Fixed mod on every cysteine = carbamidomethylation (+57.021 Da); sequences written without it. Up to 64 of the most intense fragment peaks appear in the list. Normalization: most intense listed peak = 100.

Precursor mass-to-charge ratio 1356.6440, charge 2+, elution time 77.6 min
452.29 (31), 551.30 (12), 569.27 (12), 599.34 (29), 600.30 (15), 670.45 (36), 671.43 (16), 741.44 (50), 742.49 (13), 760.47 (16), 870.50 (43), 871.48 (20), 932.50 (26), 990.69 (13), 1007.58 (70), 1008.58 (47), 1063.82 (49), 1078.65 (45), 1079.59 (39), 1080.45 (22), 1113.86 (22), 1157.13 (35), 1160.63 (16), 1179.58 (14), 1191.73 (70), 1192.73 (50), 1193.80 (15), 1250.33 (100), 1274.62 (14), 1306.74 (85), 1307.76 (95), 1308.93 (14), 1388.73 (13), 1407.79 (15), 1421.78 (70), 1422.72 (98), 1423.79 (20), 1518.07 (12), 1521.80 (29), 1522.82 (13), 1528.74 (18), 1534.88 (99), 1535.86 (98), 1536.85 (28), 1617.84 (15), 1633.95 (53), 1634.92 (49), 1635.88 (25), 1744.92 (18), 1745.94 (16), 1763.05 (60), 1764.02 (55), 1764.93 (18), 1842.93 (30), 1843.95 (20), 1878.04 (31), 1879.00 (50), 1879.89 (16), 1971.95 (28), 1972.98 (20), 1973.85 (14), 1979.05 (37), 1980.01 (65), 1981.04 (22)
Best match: VDGESVFTDEVLDDLAHEAAFAAYK (near certain)
Formula: C121H178N28O43; Calculated mass: 2711.2603 Da; Intensity explained: 60%; From protein: L-lactate dehydrogenase (ldh, U1FA75); Residues: 203-227
Fragment annotation:
452.29 31 y4
551.30 12 none
569.27 12 b6-18
599.34 29 y5
600.30 15 none
670.45 36 y6
671.43 16 y6 isotope
741.44 50 y7
742.49 13 y7 isotope
760.47 16 none
870.50 43 y8
871.48 20 y8 isotope
932.50 26 b9-18
990.69 13 none
1007.58 70 y9
1008.58 47 y9 isotope
1063.82 49 y19^2+
1078.65 45 y10
1079.59 39 none
1080.45 22 none
1113.86 22 none
1157.13 35 none
1160.63 16 b11-18
1179.58 14 none
1191.73 70 y11
1192.73 50 y11 isotope
1193.80 15 none
1250.33 100 none
1274.62 14 none
1306.74 85 y12
1307.76 95 none
1308.93 14 none
1388.73 13 b13-18
1407.79 15 none
1421.78 70 y13
1422.72 98 none
1423.79 20 none
1518.07 12 none
1521.80 29 b14
1522.82 13 b14 isotope
1528.74 18 none
1534.88 99 y14
1535.86 98 y14 isotope
1536.85 28 none
1617.84 15 none
1633.95 53 y15
1634.92 49 none
1635.88 25 none
1744.92 18 y16-18
1745.94 16 none
1763.05 60 y16
1764.02 55 y16 isotope
1764.93 18 none
1842.93 30 b17
1843.95 20 b17 isotope
1878.04 31 y17
1879.00 50 none
1879.89 16 none
1971.95 28 b18
1972.98 20 b18 isotope
1973.85 14 none
1979.05 37 y18
1980.01 65 none
1981.04 22 none

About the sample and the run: Biological source: Cutibacterium granulosum DSM 20700. The enzyme used for digestion was trypsin. Data were collected with CID fragmentation on Orbitrap Fusion Lumos. Low-resolution MS/MS; allow 0.5 m/z on fragment masses.